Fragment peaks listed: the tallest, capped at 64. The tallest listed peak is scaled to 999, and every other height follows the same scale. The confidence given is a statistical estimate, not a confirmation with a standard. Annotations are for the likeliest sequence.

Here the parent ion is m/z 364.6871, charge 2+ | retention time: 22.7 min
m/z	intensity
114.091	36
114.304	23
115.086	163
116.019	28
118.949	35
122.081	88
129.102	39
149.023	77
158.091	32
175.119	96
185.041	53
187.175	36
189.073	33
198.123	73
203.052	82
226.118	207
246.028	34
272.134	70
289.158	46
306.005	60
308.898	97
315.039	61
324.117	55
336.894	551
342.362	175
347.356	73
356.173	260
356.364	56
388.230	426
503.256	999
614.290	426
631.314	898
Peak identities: 158.09 y1-NH3+; 175.12 y1+; 198.12 a2+; 226.12 b2+; 272.13 y2-NH3+; 289.16 y2+; 324.12 b3-NH3+; 356.17 precursor-NH3++; 388.23 y3+; 503.26 y4+; 614.29 y5-NH3+; 631.31 y5+
Peptide call: PQDVNR - 99%
Chemical formula: C29H49N11O11; Theoretical neutral mass: 727.3613 Da; Mass error: -2.3 ppm; Share of listed intensity explained: 67%; Bonds covered: 5 of 5; Measured neutral mass: 727.360 Da

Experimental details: Origin (species): Homo sapiens. The protein sample was treated with trypsin for digestion. The experiment used HCD for fragmentation.